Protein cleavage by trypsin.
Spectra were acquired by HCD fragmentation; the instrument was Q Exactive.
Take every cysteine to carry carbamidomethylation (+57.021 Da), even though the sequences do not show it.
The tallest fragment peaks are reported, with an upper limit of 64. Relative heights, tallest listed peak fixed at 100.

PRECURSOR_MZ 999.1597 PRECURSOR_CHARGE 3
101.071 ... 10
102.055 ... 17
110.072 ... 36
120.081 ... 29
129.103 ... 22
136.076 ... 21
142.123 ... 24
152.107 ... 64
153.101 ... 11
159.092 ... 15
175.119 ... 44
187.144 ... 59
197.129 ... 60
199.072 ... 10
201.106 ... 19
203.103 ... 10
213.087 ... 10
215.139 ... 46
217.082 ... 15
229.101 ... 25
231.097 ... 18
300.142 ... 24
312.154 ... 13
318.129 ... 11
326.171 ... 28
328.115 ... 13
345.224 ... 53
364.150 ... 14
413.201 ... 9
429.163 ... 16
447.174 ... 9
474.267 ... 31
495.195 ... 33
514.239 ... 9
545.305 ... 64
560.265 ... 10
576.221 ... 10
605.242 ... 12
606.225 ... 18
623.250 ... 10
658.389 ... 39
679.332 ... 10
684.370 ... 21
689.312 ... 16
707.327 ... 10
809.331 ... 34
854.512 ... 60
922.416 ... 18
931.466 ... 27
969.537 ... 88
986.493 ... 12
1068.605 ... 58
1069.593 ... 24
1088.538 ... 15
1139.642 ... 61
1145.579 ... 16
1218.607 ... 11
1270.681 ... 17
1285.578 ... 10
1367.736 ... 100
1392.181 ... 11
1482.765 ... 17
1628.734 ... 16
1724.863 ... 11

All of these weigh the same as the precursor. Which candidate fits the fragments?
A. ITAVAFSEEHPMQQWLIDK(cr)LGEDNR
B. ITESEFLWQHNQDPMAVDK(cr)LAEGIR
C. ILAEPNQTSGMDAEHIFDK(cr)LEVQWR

B, that is, ITESEFLWQHNQDPMAVDK(cr)LAEGIR.

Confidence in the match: 99%
Fragment assignments: 101.071 is Q immonium; 102.055 is E immonium; 110.072 is H immonium; 120.081 is F immonium; 159.092 is W immonium; 175.119 is y_1; 187.144 is a_2; 197.129 is b_2-18; 199.072 is int(ES-18); 201.106 is int(PM-28); 203.103 is int(TE-28); 213.087 is int(DP); 215.139 is b_2; 217.082 is int(ES); 229.101 is int(PM); 231.097 is int(TE); 312.154 is int(DK(cr)); 318.129 is int(TES); 326.171 is b_3-18; 345.224 is y_3; 364.150 is int(SEF); 413.201 is b_4-18; 447.174 is int(TESE); 474.267 is y_4; 495.195 is int(HNQD); 545.305 is y_5; 658.389 is y_6; 679.332 is a_6; 684.370 is y_12^2; 689.312 is b_6-18; 707.327 is b_6; 854.512 is y_7; 931.466 is y_16^2; 969.537 is y_8; 986.493 is y_17-18^2; 1068.605 is y_9; 1088.538 is y_18^2; 1139.642 is y_10; 1218.607 is y_20^2; 1270.681 is y_11; 1367.736 is y_12; 1482.765 is y_13; 1628.734 is b_13; 1724.863 is y_15